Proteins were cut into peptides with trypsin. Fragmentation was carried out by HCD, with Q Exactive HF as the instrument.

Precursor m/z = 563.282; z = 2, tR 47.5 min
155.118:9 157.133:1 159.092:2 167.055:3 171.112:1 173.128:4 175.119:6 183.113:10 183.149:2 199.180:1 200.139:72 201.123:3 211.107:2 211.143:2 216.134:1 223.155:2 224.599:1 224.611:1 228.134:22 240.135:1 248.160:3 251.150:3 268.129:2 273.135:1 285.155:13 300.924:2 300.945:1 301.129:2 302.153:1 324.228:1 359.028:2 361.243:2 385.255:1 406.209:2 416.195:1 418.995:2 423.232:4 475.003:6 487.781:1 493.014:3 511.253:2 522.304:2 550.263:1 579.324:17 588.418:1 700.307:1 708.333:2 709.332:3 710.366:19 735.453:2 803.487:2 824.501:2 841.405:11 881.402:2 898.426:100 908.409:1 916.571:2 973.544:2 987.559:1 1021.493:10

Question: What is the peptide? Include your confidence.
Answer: NIGMMGVFTR
Certainty: very high, 99%

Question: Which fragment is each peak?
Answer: y1 +R (175.119), y3 +FT (423.232), y4 +V (522.304), y5 +G (579.324), y6 +M (710.366), y7 +M (841.405), y8 +G (898.426), b2 +NI (228.134), b3 +G (285.155), b4 +M (416.195), y3-NH3 (406.209), y8-NH3 (881.402), b2-NH3 (211.107), b3-NH3 (268.129), a2 (200.139), int IG (171.112), int IGM (302.153)

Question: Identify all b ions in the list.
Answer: b2, b3 and b4.

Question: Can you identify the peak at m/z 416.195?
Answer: You are looking at b4 at m/z 416.195, which corresponds to the first 4 residues (NIGM), charge 1+.